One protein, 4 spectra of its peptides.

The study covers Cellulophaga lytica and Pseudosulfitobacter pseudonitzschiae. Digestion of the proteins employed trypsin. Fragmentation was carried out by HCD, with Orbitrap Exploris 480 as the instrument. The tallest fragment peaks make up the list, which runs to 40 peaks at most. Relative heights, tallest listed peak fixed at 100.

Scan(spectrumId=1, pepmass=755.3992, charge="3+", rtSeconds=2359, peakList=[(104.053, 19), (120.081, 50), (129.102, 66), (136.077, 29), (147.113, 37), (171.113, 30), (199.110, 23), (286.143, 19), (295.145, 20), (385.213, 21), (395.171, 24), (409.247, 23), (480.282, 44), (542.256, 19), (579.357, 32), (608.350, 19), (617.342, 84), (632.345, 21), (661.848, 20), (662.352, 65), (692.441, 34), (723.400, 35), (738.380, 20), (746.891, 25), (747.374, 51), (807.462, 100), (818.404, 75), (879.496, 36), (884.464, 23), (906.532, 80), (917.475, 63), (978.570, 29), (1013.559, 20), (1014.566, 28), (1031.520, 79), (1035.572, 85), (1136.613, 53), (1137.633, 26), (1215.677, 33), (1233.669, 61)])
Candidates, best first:
1. AKDLGFDAVNPTEVDLVAYVK, 99%
Peak labels:
120.08	immonium F
129.10	y1-H2O
136.08	immonium Y
147.11	y1
171.11	int LG
199.11	int PT
286.14	int DLG
409.25	y3
480.28	y4
579.36	y5
617.34	y11^2
632.35	b6
692.44	y6
747.37	b7
807.46	y7
818.40	b8
906.53	y8
917.48	b9
1031.52	b10
1035.57	y9
1136.61	y10
1215.68	y11-H2O
1233.67	y11

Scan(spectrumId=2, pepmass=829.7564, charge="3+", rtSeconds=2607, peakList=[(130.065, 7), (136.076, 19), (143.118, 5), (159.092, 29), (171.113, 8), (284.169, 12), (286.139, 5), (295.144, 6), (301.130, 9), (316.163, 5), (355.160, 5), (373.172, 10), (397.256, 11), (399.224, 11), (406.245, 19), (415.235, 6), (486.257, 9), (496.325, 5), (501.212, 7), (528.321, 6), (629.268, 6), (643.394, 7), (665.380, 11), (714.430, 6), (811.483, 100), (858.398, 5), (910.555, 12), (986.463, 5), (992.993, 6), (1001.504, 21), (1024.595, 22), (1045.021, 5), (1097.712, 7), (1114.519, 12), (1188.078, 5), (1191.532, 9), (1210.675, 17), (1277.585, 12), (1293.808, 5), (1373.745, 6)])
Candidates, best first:
1. IGIDSPGSMQQYWNVPAFVLHK, 99%
Peak labels:
136.08	immonium Y
143.12	a2
159.09	immonium W
171.11	b2
284.17	y2
286.14	int GID
301.13	int WN
316.16	int PAF
373.17	int GIDS
397.26	y3
399.22	b4
406.25	y7^2
415.24	int VPAF
486.26	b5
496.33	y4
501.21	int PGSMQ
528.32	int PAFVL
629.27	int PGSMQQ
643.39	y5
665.38	int PAFVLH
714.43	y6
811.48	y7
858.40	b9
910.56	y8
986.46	b10
992.99	y17-NH3^2
1001.50	y17^2
1024.60	y9
1045.02	y18^2
1114.52	b11
1210.68	y10
1277.59	b12
1373.75	y11

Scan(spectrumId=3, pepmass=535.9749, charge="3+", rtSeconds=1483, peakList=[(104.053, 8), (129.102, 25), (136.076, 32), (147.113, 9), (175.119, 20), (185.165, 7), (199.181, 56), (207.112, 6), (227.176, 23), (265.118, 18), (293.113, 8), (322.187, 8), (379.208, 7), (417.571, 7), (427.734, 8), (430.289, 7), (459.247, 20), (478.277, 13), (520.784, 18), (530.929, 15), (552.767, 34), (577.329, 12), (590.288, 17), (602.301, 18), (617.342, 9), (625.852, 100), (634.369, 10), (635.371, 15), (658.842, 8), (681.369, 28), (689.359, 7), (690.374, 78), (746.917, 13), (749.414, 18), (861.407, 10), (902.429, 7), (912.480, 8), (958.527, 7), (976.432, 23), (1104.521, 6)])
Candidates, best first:
1. LIEPLSVATHDVRR, 99%
Peak labels:
175.12	y1
199.18	a2
227.18	b2
417.57	y11^3
427.73	y7^2
430.29	y3
520.78	y9^2
577.33	y10^2
617.34	y11-NH3^2
625.85	y11^2
635.37	b6-H2O
681.37	y12-H2O^2
690.37	y12^2
746.92	y13^2

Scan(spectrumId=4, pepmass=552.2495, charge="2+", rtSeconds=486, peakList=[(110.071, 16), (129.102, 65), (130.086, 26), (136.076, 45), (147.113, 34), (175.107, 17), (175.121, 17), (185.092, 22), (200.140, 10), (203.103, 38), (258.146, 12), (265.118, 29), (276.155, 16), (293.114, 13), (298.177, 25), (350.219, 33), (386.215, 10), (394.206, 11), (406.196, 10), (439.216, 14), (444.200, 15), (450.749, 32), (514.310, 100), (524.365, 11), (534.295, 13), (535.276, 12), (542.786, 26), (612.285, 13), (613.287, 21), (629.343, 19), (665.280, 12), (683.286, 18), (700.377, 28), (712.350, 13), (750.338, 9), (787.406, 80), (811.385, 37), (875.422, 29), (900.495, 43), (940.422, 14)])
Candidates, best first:
1. YEKEDYEK, 99%
Peak labels:
129.10	y1-H2O
130.09	y1-NH3
136.08	immonium Y
147.11	y1
258.15	y2-H2O
265.12	a2
276.16	y2
293.11	b2
406.20	y6^2
439.22	y3
665.28	b5
683.29	y5
811.39	y6
940.42	y7

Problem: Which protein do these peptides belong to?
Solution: L-threonine 3-dehydrogenase (Celly_0408, F0RIB7, Cellulophaga lytica).

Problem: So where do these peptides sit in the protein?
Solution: IGIDSPGSMQQYWNVPAFVLHK (109-130), LIEPLSVATHDVRR (142-155), AKDLGFDAVNPTEVDLVAYVK (200-220), YEKEDYEK (284-291).

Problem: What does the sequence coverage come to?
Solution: Covered residues: 65/338 (19%).